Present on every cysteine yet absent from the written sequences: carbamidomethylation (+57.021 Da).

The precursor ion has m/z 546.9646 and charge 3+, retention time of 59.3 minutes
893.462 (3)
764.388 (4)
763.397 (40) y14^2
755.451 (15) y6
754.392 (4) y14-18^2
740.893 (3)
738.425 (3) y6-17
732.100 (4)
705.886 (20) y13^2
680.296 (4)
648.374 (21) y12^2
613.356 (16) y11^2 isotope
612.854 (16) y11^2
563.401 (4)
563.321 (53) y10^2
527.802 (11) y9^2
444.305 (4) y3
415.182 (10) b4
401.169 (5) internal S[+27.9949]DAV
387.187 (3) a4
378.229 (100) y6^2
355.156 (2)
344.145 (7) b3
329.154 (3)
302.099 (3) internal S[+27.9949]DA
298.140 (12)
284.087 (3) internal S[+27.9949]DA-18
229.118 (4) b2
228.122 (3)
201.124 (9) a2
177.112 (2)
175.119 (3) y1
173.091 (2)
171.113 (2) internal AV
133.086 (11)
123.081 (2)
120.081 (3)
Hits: {"IS[+27.9949]DAVAALDPVDLRR": 0.85}
PTMs: formylation on S2 | Precursor mass error: -1.0 ppm | Bond coverage: 9 of 14 | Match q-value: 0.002 | Protein match: Myomesin 2 (Myom2, Q14BI5) | Taxon: Mus musculus | Order taken from the database: A7-D9, P10-D12, L13-R14

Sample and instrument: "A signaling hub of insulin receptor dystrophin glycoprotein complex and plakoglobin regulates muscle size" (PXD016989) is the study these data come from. The analysed material came from Mus musculus. Protease used: trypsin. The spectra come from Q Exactive, and fragmentation was by HCD.